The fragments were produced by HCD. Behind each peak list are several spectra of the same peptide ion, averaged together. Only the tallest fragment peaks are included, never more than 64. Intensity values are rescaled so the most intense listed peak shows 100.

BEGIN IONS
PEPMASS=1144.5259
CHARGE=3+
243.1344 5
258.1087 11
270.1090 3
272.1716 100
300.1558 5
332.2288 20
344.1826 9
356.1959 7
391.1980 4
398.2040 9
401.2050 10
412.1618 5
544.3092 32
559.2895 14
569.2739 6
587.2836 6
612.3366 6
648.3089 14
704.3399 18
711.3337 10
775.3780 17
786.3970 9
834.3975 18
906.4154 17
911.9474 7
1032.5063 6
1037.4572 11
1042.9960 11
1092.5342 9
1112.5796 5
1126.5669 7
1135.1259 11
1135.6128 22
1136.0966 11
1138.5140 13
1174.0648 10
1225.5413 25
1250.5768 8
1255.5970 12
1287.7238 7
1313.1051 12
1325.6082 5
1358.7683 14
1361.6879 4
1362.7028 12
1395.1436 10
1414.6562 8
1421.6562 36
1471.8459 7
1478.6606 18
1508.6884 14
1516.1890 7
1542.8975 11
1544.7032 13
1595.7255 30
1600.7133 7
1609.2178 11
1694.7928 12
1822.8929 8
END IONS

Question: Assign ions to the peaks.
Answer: y13 1421.6562 | y5 544.3092 | y15 1595.7255 | y11 1225.5413 | y3 332.2288 | y6 704.3399 | y7 775.3780 | y8 906.4154 | a5 559.2895 | y14 1508.6884 | y27^2 1544.7032 | y10 1138.5140 | y16 1694.7928 | y22^2 1255.5970 | y23^2 1313.1051 | y9 1037.4572 | y19^2 1042.9960 | y28^2 1609.2178 | b4 401.2050 | y13^2 711.3337 | y21^2 1174.0648 | int. PDGK 398.2040 | b3 344.1826 | y20^2 1092.5342 | y17 1822.8929 | y28-NH3^2 1600.7133 | y17^2 911.9474 | y26^2 1516.1890 | b5-H2O 569.2739 | b5 587.2836 | int. LE 243.1344 | int. LEG 300.1558 | int. FDK 391.1980 | int. PDG 270.1090

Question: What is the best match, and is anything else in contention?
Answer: TLEGWGYDYYVFDKVSSPVSTMMAC[+57.0215]PDGKK
ID confidence: 0.99
Other candidates: nothing close

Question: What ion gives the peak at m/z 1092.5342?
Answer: The peak at m/z 1092.5342 is assigned to y20^2, which represents the last 20 residues (VFDKVSSPVSTMMACPDGKK), charge 2+.